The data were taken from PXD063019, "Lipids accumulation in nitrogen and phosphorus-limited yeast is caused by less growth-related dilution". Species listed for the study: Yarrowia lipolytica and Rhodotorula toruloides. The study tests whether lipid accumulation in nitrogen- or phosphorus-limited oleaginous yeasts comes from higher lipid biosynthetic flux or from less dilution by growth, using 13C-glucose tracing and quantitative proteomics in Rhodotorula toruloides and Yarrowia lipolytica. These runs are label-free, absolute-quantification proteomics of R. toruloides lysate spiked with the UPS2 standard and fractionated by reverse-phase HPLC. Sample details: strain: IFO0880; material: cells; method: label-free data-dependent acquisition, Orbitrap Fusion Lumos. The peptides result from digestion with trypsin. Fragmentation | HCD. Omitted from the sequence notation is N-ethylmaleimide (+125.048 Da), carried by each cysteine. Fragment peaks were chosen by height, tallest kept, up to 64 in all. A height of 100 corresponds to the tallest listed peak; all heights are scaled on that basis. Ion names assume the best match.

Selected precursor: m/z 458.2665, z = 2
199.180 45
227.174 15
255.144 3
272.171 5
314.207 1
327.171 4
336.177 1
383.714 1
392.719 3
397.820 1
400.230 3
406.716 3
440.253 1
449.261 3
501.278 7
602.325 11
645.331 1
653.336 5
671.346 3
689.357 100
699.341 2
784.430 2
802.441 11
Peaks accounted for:
272.171 y2 +PR
400.230 y3 +Q
501.278 y4 +T
602.325 y5 +T
689.357 y6 +S
802.441 y7 +L
227.174 b2 +LL
314.207 b3 +S
255.144 y2-NH3
671.346 y6-H2O
336.177 y6-H2O(2+)
784.430 y7-H2O
392.719 y7-H2O(2+)
199.180 a2
449.261 precursor-H2O(2+)
What it could be:
1. LLSTTQPR, probability 0.99
Calculated mass: 914.5185 Da
Precursor mass error: -0.1 ppm
Share of listed intensity explained: 92%
Bond coverage: 6 of 7
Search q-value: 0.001
Order not shown by the fragments: P7-R8